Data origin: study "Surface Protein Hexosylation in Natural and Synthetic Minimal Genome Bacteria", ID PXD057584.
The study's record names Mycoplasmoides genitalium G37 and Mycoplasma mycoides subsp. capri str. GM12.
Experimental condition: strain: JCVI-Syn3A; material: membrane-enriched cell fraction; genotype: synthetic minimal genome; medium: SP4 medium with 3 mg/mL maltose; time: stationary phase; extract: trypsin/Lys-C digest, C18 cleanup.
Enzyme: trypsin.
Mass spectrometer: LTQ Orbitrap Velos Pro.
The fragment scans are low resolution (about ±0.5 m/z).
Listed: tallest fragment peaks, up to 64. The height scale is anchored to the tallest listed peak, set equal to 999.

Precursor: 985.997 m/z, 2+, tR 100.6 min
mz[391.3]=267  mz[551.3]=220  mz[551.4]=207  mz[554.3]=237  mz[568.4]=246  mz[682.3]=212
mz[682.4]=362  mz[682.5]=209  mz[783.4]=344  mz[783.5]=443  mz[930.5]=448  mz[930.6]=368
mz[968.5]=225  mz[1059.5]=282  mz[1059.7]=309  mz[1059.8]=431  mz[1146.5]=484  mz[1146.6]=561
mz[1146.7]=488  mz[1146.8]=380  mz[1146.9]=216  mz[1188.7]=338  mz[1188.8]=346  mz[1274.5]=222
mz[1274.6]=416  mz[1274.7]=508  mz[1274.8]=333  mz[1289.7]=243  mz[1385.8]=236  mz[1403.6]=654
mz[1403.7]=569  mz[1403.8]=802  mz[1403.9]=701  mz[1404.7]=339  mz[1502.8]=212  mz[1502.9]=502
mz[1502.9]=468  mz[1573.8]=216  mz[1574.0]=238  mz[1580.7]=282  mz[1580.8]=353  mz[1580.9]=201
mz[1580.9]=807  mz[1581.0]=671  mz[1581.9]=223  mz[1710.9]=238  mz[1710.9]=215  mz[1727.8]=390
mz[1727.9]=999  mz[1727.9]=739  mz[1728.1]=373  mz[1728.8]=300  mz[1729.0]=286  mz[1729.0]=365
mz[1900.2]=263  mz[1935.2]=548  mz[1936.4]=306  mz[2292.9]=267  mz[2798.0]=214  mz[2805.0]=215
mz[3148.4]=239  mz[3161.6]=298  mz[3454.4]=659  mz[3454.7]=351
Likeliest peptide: GNIIAVEQSEFTQYFPK
Estimated confidence: near certain
PTMs: none; Molecular formula: C91H135N21O28; Calculated monoisotopic mass: 1969.9785 Da; Cleavages seen: 12 of 16; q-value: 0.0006; Protein: Glycerol kinase (glpK, Q6MTY7); Neutral mass: 1969.979 Da; Specificity: one end was not made by the enzyme
Assigned peaks: 391.3 [y3]; 551.3 [b6-NH3]; 554.3 [y4]; 568.4 [b6]; 682.4 [y5]; 783.5 [y6]; 930.5 [y7]; 1059.8 [y8]; 1146.6 [y9]; 1188.8 [b11]; 1274.7 [y10]; 1289.7 [b12]; 1385.8 [y11-H2O]; 1403.8 [y11]; 1502.9 [y12]; 1574.0 [y13]; 1580.9 [b14]; 1710.9 [b15-NH3]; 1727.9 [b15]